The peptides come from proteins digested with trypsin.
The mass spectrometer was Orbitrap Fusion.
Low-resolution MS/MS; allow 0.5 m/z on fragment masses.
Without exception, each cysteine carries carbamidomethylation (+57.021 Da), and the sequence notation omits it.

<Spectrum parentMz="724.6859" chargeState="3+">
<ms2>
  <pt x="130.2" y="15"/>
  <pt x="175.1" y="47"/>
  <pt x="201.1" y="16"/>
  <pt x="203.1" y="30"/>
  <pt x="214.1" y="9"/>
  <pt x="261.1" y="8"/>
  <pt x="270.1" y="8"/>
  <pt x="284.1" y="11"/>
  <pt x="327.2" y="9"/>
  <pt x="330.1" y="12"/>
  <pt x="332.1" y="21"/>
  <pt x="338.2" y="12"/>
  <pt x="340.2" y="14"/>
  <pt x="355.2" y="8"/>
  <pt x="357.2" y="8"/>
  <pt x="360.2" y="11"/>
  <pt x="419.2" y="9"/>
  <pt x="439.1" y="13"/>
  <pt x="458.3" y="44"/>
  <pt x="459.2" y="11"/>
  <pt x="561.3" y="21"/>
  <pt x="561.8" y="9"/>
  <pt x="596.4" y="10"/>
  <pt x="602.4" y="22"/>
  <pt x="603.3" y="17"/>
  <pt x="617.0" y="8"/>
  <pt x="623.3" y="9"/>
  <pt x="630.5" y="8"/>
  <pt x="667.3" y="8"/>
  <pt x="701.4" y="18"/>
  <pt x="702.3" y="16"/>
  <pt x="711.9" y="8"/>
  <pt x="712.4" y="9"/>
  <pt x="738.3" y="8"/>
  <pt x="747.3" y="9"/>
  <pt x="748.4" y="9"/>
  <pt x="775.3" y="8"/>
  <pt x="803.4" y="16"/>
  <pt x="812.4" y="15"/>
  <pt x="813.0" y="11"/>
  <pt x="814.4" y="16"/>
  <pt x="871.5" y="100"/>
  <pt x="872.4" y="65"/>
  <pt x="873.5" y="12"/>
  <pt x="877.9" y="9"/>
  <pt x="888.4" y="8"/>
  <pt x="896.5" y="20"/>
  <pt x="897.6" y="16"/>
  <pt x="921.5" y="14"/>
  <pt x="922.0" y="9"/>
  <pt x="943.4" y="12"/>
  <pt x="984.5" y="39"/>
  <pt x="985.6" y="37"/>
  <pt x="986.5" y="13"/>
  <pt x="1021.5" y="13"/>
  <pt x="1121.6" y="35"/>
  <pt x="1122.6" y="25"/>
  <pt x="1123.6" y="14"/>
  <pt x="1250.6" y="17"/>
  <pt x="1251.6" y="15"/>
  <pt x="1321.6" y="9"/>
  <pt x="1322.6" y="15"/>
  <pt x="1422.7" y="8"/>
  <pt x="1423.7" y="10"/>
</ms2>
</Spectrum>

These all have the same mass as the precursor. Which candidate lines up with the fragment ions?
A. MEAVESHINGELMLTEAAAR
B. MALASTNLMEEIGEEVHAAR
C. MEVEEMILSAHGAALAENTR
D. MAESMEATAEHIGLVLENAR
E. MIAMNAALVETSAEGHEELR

Answer: D, MAESMEATAEHIGLVLENAR. b and y ions with a match: 6 for A, 4 for B, 6 for C, 22 for D and 5 for E.

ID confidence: near certain
Labelled peaks: {"871.5": "y8", "872.4": "y8 iso1", "175.1": "y1", "984.5": "y9", "1121.6": "y10", "203.1": "b2", "1122.6": "y10 iso1", "602.4": "y5", "332.1": "b3", "561.3": "y10(2+)", "701.4": "y6", "1250.6": "y11", "814.4": "y7", "812.4": "y15(2+)", "1251.6": "y11 iso1", "340.2": "b6(2+)", "1021.5": "y19(2+)", "360.2": "y3", "1321.6": "y12", "747.3": "y14(2+)", "419.2": "b4", "877.9": "y16(2+)", "712.4": "y13(2+)", "1422.7": "y13", "738.3": "y14-H2O(2+)", "617.0": "y11-H2O(2+)"}